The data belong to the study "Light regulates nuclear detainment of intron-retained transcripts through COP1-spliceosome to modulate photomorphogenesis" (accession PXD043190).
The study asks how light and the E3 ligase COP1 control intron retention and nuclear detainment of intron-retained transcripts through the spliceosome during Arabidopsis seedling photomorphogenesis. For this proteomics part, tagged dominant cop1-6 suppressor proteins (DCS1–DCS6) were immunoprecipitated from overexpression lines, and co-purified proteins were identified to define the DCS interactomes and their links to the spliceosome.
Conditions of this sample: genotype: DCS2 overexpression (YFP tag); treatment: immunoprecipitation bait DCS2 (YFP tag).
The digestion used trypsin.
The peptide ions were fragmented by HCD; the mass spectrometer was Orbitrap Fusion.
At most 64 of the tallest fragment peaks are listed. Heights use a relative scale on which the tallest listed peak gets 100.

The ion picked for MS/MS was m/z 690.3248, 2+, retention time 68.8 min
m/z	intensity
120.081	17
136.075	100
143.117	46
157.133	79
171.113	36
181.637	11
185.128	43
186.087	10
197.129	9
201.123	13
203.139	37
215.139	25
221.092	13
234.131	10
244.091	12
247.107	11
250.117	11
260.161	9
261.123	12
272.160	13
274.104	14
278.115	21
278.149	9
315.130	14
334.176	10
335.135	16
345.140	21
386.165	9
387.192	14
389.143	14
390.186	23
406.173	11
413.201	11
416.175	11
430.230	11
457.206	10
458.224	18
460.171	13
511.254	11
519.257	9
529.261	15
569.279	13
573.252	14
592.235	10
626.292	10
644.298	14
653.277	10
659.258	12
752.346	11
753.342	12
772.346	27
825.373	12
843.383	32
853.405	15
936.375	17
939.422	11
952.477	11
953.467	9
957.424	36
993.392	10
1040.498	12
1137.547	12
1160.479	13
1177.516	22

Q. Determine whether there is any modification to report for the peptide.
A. Negative.

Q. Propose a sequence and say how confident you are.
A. ALSDAADQANYGLA - 99%

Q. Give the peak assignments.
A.
- immonium Y, 136.075
- a2, 157.133
- internal-GL-CO, 143.117
- b2, 185.128
- y2, 203.139
- b10, 957.424
- internal-GL, 171.113
- b9, 843.383
- b8, 772.346
- b12, 1177.516
- internal-NY, 278.115
- internal-SDAA, 345.140
- b5, 458.224
- internal-NYG, 335.135
- b6, 529.261
- internal-ADQ, 315.130
- b4, 387.192
- internal-SDA, 274.104
- internal-LS, 201.123
- internal-YG, 221.092
- b12-NH3, 1160.479
- b3, 272.160
- internal-DQ, 244.091
- b9-H2O, 825.373
- b10-H2O, 939.422
- internal-NY-CO, 250.117
- internal-ANYG, 406.173
- b6-H2O, 511.254
- a5, 430.230
- internal-YGL, 334.176
- internal-AN, 186.087
- internal-AADQ, 386.165
- y3, 260.161

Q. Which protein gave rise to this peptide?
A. Exportin-2 (CAS, Q9ZPY7), residues 32 to 45 (other genes whose proteins hold it: 1).

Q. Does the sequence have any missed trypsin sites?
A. No site was missed.